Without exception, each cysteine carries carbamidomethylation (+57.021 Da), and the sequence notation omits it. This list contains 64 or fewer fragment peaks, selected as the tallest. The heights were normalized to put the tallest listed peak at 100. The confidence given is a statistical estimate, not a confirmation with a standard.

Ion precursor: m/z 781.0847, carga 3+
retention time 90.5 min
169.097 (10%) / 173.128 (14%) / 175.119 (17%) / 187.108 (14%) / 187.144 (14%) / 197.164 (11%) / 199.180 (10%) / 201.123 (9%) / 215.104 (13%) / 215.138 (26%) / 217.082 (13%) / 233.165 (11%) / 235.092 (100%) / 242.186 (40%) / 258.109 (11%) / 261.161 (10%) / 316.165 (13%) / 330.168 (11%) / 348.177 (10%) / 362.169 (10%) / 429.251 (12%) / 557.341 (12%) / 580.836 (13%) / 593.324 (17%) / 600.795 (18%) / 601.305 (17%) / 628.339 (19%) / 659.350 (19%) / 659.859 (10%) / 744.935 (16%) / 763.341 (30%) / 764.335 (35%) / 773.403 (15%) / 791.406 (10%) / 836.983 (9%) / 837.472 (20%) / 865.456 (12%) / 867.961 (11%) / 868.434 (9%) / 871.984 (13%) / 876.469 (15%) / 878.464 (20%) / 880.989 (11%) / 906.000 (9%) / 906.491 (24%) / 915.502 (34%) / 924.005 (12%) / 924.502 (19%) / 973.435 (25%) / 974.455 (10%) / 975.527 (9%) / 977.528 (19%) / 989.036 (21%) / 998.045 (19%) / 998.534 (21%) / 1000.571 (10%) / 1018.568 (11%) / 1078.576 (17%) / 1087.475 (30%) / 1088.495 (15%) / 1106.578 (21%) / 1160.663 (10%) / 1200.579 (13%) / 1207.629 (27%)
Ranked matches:
  LKPAFIKPYGTVTAANSSFLTD, 90%
Modifications: none; Molecular formula: C109H169N25O32; Precursor error: -1.8 ppm; Share of listed intensity explained: 29%; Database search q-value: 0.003; Measured neutral mass: 2340.232 Da; Cleavage: one end was not made by the enzyme; Order not shown by the fragments: L1-K2, P3-F5, I6-N16, T21-D22
Peak labels: 217.082 (y2-H2O) | 235.092 (y2) | 242.186 (b2) | 316.165 (internal-PAF) | 330.168 (y3-H2O) | 348.177 (y3) | 429.251 (internal-PAFI) | 557.341 (b5) | 836.983 (b16++) | 871.984 (b17-NH3++) | 915.502 (b18-NH3++) | 924.005 (b18++) | 924.502 (b18++ M+1) | 989.036 (b19-NH3++)

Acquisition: Taxon: Cricetulus griseus. Protein digestion was performed with trypsin. Data were collected with HCD fragmentation on Orbitrap Eclipse.